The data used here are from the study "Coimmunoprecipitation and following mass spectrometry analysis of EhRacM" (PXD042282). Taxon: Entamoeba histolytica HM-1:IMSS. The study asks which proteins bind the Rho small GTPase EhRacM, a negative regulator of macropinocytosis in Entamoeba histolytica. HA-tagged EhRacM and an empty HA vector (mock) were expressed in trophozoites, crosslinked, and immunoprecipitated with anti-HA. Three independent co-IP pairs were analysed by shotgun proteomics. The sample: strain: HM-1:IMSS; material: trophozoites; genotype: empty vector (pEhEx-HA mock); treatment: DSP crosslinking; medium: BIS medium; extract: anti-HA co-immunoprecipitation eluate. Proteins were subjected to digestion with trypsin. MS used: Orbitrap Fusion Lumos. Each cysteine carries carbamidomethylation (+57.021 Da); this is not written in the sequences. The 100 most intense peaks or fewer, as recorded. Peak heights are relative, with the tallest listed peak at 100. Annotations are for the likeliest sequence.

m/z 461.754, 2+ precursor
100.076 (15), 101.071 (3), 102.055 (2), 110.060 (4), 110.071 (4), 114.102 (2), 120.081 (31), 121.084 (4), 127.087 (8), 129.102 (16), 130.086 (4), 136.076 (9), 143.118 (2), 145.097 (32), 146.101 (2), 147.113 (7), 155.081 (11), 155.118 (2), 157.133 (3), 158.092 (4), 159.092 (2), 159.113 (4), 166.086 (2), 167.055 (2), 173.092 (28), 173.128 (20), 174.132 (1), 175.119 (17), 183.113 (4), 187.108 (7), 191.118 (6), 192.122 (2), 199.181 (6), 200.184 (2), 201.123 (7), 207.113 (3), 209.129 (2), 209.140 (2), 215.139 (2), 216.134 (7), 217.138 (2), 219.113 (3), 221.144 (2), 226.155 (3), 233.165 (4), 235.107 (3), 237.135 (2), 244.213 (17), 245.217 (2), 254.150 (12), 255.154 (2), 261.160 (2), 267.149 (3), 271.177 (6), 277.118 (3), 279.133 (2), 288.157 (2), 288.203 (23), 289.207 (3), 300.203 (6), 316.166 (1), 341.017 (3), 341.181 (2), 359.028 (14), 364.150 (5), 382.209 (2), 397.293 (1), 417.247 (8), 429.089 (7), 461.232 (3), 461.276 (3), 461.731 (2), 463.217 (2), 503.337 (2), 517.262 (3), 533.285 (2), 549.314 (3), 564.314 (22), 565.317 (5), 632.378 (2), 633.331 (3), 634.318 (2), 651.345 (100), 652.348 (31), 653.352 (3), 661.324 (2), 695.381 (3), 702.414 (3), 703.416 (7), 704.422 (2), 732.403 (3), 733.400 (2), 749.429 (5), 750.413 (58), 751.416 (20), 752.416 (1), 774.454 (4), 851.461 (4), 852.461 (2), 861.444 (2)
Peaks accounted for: 175.119 [y1] | 288.203 [y2] | 417.247 [y3] | 564.314 [y4] | 651.345 [y5] | 750.413 [y6] | 851.461 [y7] | 173.092 [b2] | 158.092 [y1-NH3] | 271.177 [y2-NH3] | 633.331 [y5-H2O] | 634.318 [y5-NH3] | 732.403 [y6-H2O] | 155.081 [b2-H2O] | 254.150 [b3-H2O] | 341.181 [b4-H2O] | 145.097 [a2] | 159.113 [int. VS-CO] | 173.128 [int. TV-CO] | 183.113 [int. TV-H2O] | 187.108 [int. VS] | 201.123 [int. TV] | 207.113 [int. SF-CO] | 235.107 [int. SF] | 277.118 [int. FE] | 288.157 [int. TVS] | 364.150 [int. SFE] | 463.217 [int. VSFE] | 102.055 [E immonium] | 120.081 [F immonium] | 121.084 [F immonium 13C] | 146.101 [a2 13C] | 174.132 [int. TV-CO 13C] | 255.154 [b3-H2O 13C] | 289.207 [y2 13C] | 565.317 [y4 13C] | 652.348 [y5 13C] | 653.352 [y5 13C2] | 733.400 [y6-H2O 13C] | 751.416 [y6 13C] | 752.416 [y6 13C2] | 852.461 [y7 13C]
Ranked matches:
1. ATVSFEIR (confident, 99%)
Modified residues: none
Elemental formula: C41H67N11O13
Intensity explained: 68%
Bond coverage: 7 of 7
Source protein: Uncharacterized protein (EHI_069560, C4LWP4)
Location: 126-133
Precursor neutral mass: 921.493 Da
Residues the ladder does not order: none